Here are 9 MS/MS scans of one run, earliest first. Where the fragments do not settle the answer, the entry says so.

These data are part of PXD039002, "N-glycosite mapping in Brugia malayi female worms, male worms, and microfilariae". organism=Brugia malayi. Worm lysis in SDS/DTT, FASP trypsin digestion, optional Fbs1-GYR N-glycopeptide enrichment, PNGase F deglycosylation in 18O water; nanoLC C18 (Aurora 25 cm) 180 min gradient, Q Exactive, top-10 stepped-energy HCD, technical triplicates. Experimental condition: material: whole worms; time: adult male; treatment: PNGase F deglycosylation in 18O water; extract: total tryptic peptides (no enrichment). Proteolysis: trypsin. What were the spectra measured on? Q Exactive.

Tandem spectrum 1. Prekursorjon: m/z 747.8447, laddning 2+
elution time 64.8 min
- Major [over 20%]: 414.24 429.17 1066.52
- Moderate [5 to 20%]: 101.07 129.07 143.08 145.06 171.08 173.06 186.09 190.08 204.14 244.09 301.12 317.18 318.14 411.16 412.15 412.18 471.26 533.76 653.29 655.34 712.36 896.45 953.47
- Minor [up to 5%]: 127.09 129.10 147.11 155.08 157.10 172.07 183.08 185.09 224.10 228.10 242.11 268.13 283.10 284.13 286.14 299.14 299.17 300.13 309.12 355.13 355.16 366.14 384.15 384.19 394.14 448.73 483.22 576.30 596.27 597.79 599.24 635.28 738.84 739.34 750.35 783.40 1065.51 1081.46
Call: GADGQP[Oxidation]GP[Oxidation]AGP[Oxidation]AGPP[Oxidation]GK
Probability correct: 75%
Observed mass: 1493.675 Da
Annotation: y12+ 1066.52, y4+ 414.24, b5+ 429.17, b4+ 301.12, b2+ 129.07, y3+ 317.18, a2+ 101.07, y5+ 471.26, y12++ 533.76, y8+ 712.36, b5-NH3+ 412.15, b3+ 244.09, y10+ 896.45, y7+ 655.34, int(DG) 173.06, y11+ 953.47, int(GQ) 186.09, int(P[Oxidation]G) 171.08, b5-H2O+ 411.16, int(P[Oxidation]G-CO) 143.08, y2+ 204.14, int(QP[Oxidation]GP[Oxidation]) 412.18, int(DG-CO) 145.06, int(GP) 155.08, int(P[Oxidation]GP[Oxidation]A) 355.16, precursor-NH3++ 739.34, b7+ 599.24, y10++ 448.73, int(QP[Oxidation]) 242.11, y13++ 597.79, y9+ 783.40, b4-H2O+ 283.10, int(GQP[Oxidation]) 299.14, int(P[Oxidation]A-CO) 157.10, int(GP-CO) 127.09, int(P[Oxidation]GP[Oxidation]) 284.13, int(P[Oxidation]AGP[Oxidation]AG) 483.22, b13+ 1081.46, y1-H2O+ 129.10, precursor-H2O++ 738.84, y1+ 147.11, int(P[Oxidation]A) 185.09, y3-H2O+ 299.17, int(GPP[Oxidation]) 268.13

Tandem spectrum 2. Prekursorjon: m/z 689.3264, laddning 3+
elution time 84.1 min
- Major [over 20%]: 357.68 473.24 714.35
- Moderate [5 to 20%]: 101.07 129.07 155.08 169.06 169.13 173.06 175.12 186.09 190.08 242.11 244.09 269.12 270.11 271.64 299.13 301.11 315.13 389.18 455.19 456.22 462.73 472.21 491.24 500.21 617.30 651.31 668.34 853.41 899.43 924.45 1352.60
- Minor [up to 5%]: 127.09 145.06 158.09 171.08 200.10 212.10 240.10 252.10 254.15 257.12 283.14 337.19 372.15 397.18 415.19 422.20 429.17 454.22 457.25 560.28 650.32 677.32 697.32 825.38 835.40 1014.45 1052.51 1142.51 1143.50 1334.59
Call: QGTQGPVGQAGADGQPGSP[Oxidation]GQR
Probability correct: 70%
Observed mass: 2064.957 Da
Annotation: y7+ 714.35, y7++ 357.68, y4+ 473.24, a1+ 101.07, b2+ 186.09, y6+ 617.30, int(AG) 129.07, int(GP) 155.08, b7+ 668.34, y9+ 899.43, int(DGQ) 301.11, b3-H2O+ 269.12, int(PGS) 242.11, int(GAD) 244.09, b5+ 472.21, b15+ 1352.60, b2-NH3+ 169.06, b9+ 853.41, y1+ 175.12, int(AGAD) 315.13, b7-NH3+ 651.31, y4-NH3+ 456.22, int(P[Oxidation]GQ) 299.13, int(DG) 173.06, b5-NH3+ 455.19, b3-NH3+ 270.11, b10+ 924.45, y5-H2O++ 271.64, b9-H2O+ 835.40, int(GP-CO) 127.09, y7-NH3+ 697.32, b7-H2O+ 650.32, b4+ 415.19, y12+ 1142.51, y10+ 1014.45, int(GS) 145.06, b15-H2O+ 1334.59, int(GQA) 257.12, int(P[Oxidation]G) 171.08, y8-NH3+ 825.38, int(QA) 200.10, a2+ 158.09, b4-H2O+ 397.18, int(QGP) 283.14, int(GPV) 254.15, b12+ 1052.51, int(ADGQ) 372.15, y5+ 560.28

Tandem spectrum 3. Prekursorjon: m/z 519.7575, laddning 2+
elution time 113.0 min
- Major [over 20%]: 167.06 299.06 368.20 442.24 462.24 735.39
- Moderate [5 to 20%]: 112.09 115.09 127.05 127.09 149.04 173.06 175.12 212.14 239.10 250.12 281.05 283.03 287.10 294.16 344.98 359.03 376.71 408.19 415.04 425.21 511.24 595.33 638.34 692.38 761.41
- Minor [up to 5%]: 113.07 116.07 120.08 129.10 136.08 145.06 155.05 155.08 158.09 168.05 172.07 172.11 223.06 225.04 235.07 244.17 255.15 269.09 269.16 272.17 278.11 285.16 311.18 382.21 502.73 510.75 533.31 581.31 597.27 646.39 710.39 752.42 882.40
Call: DGNPGRP[Oxidation]GPR
Probability correct: 75%
Observed mass: 1037.500 Da
Annotation: y9++ 462.24, y7-NH3+ 735.39, y4+ 442.24, y7-NH3++ 368.20, y7++ 376.71, y4-NH3+ 425.21, y6-NH3+ 638.34, y1+ 175.12, int(PG-CO) 127.09, R-NH3 immonium 112.09, b2+ 173.06, precursor-NH3++ 511.24, b3+ 287.10, a2+ 145.06, precursor-H2O++ 510.75, int(GN) 172.07, y2-NH3+ 255.15, int(PG) 155.08, y5-NH3+ 581.31, y1-NH3+ 158.09, y2+ 272.17, y3-H2O+ 311.18, b6+ 597.27, b3-H2O+ 269.09, y7+ 752.42, b2-H2O+ 155.05

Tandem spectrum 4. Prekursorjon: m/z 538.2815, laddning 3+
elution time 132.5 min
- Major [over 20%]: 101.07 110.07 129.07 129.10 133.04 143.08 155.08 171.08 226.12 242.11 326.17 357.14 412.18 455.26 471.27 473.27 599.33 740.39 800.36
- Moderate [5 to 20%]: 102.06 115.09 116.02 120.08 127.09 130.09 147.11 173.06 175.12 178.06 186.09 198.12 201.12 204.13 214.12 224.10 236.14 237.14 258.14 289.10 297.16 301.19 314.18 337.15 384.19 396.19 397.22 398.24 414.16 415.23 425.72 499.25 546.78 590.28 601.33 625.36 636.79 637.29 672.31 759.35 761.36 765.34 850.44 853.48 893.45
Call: KGQTPLDIC[Carbamidomethyl]QPQAR isolated at M+1
Probability correct: 99%
PTMs: carbamidomethylation on C9
Backbone bonds with an ion: 8 of 13
Source protein: BMA-PAT-4 (bma-pat-4, A0A0H5S8R0)
Taxon: Brugia malayi
Observed mass: 1611.823 Da (M+1 peak)
Annotation: y4+ 471.27, Q immonium 101.07, b7+ 740.39, C(cam) immonium 133.04, int(PLD) 326.17, y5+ 599.33, b8+ 853.48, y1+ 175.12, b4+ 415.23, y6+ 759.35, b4-H2O+ 397.22, b3-NH3+ 297.16, y4++ 236.14, b6+ 625.36, int(GQTP) 384.19, b3+ 314.18

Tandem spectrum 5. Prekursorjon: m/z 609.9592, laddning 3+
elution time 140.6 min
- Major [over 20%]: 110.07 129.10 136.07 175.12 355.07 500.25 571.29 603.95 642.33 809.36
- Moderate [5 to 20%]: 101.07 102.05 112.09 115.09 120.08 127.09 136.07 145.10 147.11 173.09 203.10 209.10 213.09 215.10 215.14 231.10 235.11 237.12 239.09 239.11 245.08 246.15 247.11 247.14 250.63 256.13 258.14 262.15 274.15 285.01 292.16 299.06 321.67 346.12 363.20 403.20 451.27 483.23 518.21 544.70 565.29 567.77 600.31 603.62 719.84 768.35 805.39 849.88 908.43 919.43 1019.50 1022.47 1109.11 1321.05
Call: KYTATEDVNYAAHTSR isolated at M+1
Probability correct: 99%
PTMs: none
Backbone bonds with an ion: 12 of 15
Observed mass: 1826.856 Da (M+1 peak)
Annotation: Y immonium 136.07, H immonium 110.07, y5+ 571.29, y6+ 642.33, y1+ 175.12, y4+ 500.25, b7+ 809.36, precursor-H2O+++ M+1 603.95, y3+ 363.20, y8+ 919.43, y15++ 849.88, int(TA) 173.09, y7+ 805.39, precursor-H2O+++ 603.62, int(AH) 209.10, int(TA-CO) 145.10, y14++ 768.35, b9+ 1022.47, int(HT) 239.11, int(TED) 346.12, E immonium 102.05, b8+ 908.43, R-NH3 immonium 112.09, y2+ 262.15, y4++ 250.63, b2-H2O+ 274.15, b2+ 292.16, y4-NH3+ 483.23, int(TE-H2O) 213.09, y6++ 321.67, int(TE) 231.10, y7++ 403.20, int(ED) 245.08, b5+ 565.29, int(TE-CO) 203.10, int(YA) 235.11, int(DV) 215.10

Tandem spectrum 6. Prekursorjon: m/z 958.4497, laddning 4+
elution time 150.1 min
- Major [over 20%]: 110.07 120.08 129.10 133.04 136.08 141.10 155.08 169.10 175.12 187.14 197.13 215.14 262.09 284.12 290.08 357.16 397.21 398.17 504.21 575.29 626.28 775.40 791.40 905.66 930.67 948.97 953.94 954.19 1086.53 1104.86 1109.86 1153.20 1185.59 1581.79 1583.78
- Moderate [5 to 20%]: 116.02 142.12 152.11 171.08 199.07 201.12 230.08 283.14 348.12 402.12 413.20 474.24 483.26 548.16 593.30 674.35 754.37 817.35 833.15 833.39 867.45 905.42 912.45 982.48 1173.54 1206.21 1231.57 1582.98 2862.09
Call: LTC[Carbamidomethyl]EPANDIDKIN[Deamidated]GNDYSDIPGELVSSHTVTQGNR
Probability correct: 70%
Not ruled out: LTC[Carbamidomethyl]EPAN[Deamidated]DIDKINGNDYSDIPGELVSSHTVTQGNR, probability 15%
Observed mass: 3829.770 Da
Annotation for the leading candidate: y15++ 791.40, y10+ 1086.53, C(cam) immonium 133.04, y15+ 1581.79, int(PAND) 398.17, int(PGE) 284.12, y31+++ 1109.86, int(TC[Carbamidomethyl]) 262.09, Y immonium 136.08, int(C[Carbamidomethyl]E) 290.08, int(IPGE) 397.21, H immonium 110.07, int(PG) 155.08, y5+ 575.29, y1+ 175.12, a2+ 187.14, b3-H2O+ 357.16, y7+ 775.40, b2+ 215.14, y18++ 948.97, y11+ 1185.59, int(PA) 169.10, int(PA-CO) 141.10, b4+ 504.21, int(PANDID) 626.28, precursor-NH3++++ 954.19, b2-H2O+ 197.13, precursor-H2O++++ 953.94, y11++ 593.30, int(ND) 230.08, int(SDIP) 413.20, int(PAN) 283.14, y22++ 1173.54, y6+ 674.35, y4+ 474.24, int(N[Deamidated]GND) 402.12, y8+ 912.45, int(TV) 201.12, y33+++ 1206.21

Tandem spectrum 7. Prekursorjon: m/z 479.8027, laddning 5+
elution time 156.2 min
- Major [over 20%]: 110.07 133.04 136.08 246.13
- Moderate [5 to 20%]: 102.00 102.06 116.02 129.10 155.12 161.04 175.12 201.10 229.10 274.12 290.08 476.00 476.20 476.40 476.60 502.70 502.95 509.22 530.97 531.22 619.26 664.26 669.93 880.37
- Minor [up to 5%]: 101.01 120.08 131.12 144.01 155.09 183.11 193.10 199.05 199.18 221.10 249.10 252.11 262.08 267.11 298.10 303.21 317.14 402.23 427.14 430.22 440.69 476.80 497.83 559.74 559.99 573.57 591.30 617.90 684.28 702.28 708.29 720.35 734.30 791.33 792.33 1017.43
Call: C[Carbamidomethyl]LLC[Carbamidomethyl]EHNTEGYHC[Carbamidomethyl]EQC[Carbamidomethyl]KR isolated at M+1
Probability correct: 99%
PTMs: carbamidomethylation on C1, carbamidomethylation on C4, carbamidomethylation on C13 and carbamidomethylation on C16
Backbone bonds with an ion: 12 of 17
Observed mass: 2393.977 Da (M+1 peak)
Annotation: H immonium 110.07, a2+ 246.13, a1+ 133.04, Y immonium 136.08, y1+ 175.12, y15+++ 669.93, precursor-NH3^5 476.20, y6+ 880.37, b2+ 274.12, E immonium 102.06, precursor-NH3^5 M+1 476.40, y7++ 509.22, y9++ 619.26, precursor-NH3^5 M+2 476.60, precursor-H2O^5 476.00, int(C[Carbamidomethyl]E) 290.08, precursor-NH3^5 M+3 476.80, y5+ 720.35, int(C[Carbamidomethyl]E-CO) 262.08, int(EH-H2O) 249.10, y13+++ 573.57, int(C[Carbamidomethyl]EH) 427.14, int(HN) 252.11, y2+ 303.21, int(EH) 267.11, y11++ 734.30, int(HC[Carbamidomethyl]) 298.10, y4+ 591.30, y6++ 440.69, y12++ 791.33, y7+ 1017.43

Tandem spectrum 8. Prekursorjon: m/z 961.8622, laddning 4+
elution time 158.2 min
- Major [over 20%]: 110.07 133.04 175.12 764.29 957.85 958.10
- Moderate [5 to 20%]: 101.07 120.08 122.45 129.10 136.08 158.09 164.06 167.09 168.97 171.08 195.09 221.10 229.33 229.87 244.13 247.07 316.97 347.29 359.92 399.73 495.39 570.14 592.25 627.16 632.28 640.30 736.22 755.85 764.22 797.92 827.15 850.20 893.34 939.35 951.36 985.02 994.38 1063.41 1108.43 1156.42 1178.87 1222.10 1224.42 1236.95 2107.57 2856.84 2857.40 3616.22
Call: C[Pyro-carbamidomethyl]EC[Carbamidomethyl]HGHASQC[Carbamidomethyl]DKEHGFC[Carbamidomethyl]LDC[Carbamidomethyl]QHNTEGDQC[Carbamidomethyl]ER
Probability correct: 40%
Observed mass: 3843.420 Da
Annotation: H immonium 110.07, C(cam) immonium 133.04, y1+ 175.12, y6+ 764.29, F immonium 120.08, y4+ 592.25, b4+ 570.14, b5+ 627.16, y9+ 1108.43, a6+ 736.22, y8+ 994.38, b6+ 764.22, y1-NH3+ 158.09, Q immonium 101.07, b19++ 1156.42, y7+ 893.34, y17++ 1063.41

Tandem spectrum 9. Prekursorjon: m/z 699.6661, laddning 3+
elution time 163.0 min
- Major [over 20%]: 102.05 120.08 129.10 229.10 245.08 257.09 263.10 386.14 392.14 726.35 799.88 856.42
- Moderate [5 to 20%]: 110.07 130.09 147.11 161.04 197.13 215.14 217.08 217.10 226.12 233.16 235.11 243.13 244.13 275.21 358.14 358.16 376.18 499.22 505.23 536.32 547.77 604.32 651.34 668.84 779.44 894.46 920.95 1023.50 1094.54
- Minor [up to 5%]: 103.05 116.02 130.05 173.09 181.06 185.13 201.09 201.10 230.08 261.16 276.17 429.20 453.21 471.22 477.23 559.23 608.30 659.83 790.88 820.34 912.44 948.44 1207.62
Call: C[Pyro-carbamidomethyl]LELFDEIAEDKDNFKK
Probability correct: 75%
Observed mass: 2095.976 Da
Annotation: a2+ 229.10, y13++ 799.88, E immonium 102.05, F immonium 120.08, b3+ 386.14, y1-H2O+ 129.10, y12++ 726.35, b2+ 257.09, int(FD) 263.10, y14++ 856.42, int(DE) 245.08, int(FDE) 392.14, int(LE-CO) 215.14, y9+ 1094.54, b4+ 499.22, int(FD-CO) 235.11, y1+ 147.11, int(DE-CO) 217.08, int(LF-CO) 233.16, y1-NH3+ 130.09, y9++ 547.77, y15++ 920.95, int(LE) 243.13, y11++ 668.84, y2+ 275.21, y4+ 536.32, y10++ 604.32, y8+ 1023.50, y7+ 894.46, y6+ 779.44, a3+ 358.14, int(DEI) 358.16, int(LFD) 376.18, int(ELFD) 505.23, int(DK) 244.13, y5+ 651.34, a4+ 471.22, int(AE) 201.09, a1+ 116.02, int(DN) 230.08, y13-H2O++ 790.88, int(IA) 185.13, int(LF) 261.16, y10+ 1207.62, int(FK) 276.17, y11-H2O++ 659.83, int(AE-CO) 173.09, int(DEIA) 429.20